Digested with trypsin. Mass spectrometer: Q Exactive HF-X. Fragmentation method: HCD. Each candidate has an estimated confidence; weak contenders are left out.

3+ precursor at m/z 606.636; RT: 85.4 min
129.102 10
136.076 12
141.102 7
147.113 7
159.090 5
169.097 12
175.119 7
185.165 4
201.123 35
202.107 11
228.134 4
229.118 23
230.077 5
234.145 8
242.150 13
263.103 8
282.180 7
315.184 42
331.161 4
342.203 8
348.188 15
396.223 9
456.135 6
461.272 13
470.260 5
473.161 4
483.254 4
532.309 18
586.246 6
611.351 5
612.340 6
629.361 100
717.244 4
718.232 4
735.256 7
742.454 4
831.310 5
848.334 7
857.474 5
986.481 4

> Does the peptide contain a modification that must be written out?
Nope.

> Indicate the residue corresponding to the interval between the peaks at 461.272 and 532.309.
The spacing of 71.037 matches alanine (A), whose residue mass is 71.037.

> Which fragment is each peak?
{"147.113": "y1 +K", "234.145": "y2 +S", "348.188": "y3 +N", "461.272": "y4 +L", "532.309": "y5 +A", "629.361": "y6 +P", "315.184": "y6^2", "857.474": "y8 +DI", "229.118": "b2 +DI", "342.203": "b3 +L", "470.260": "b4 +Q", "129.102": "y1-H2O", "331.161": "y3-NH3", "611.351": "y6-H2O", "612.340": "y6-NH3", "201.123": "a2", "141.102": "internal-PA-CO", "169.097": "internal-PA", "228.134": "internal-LN", "230.077": "internal-ND", "242.150": "internal-LQ", "263.103": "internal-DF", "282.180": "internal-IPA", "396.223": "internal-PALN", "473.161": "internal-QNDD", "483.254": "internal-PALNS"}

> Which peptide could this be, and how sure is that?
1) DILQNDDFDIPALNSK: secure

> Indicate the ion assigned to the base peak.
For m/z 629.361, the assignment is y6: the last 6 residues (PALNSK), charge 1+.

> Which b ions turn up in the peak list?
b2, b3 and b4.

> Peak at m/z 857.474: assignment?
That peak, m/z 857.474, is y8: the last 8 residues (DIPALNSK), charge 1+.